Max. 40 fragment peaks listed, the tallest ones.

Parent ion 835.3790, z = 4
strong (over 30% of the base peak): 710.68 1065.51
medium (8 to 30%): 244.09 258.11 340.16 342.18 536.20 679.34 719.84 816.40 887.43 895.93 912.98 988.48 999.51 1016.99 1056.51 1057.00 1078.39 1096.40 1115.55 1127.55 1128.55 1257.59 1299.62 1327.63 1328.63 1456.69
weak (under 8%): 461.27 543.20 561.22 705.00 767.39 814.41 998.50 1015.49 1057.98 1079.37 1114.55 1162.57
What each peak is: 461.27 y5, 679.34 y7 +SM, 816.40 y8 +H, 887.43 y9 +A, 1015.49 y10 +Q, 1162.57 y11 +F, 1299.62 y12 +H, 814.41 y15++ +TNL, 895.93 y16++ +Y, 988.48 y18++ +GQ, 1016.99 y19++ +G, 1065.51 y20++ +P, 710.68 y20+++, 561.22 b6, 1096.40 b10, 1056.51 y20-H2O++, 1057.00 y20-NH3++, 543.20 b6-H2O, 1078.39 b10-H2O, 1079.37 b10-NH3, 244.09 internal-EN, 340.16 internal-PGGQ, 536.20 internal-YENE
Hits:
- SGN[+0.9840]SDVYENEIPGGQYTNLHFQAHSMGLGSK | 80%
- something else | 20%
Observed mass: 3337.487 Da

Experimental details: Organisms in this study: Homo sapiens and Mus musculus. Proteins were cut into peptides with trypsin. The spectra were recorded on Q Exactive.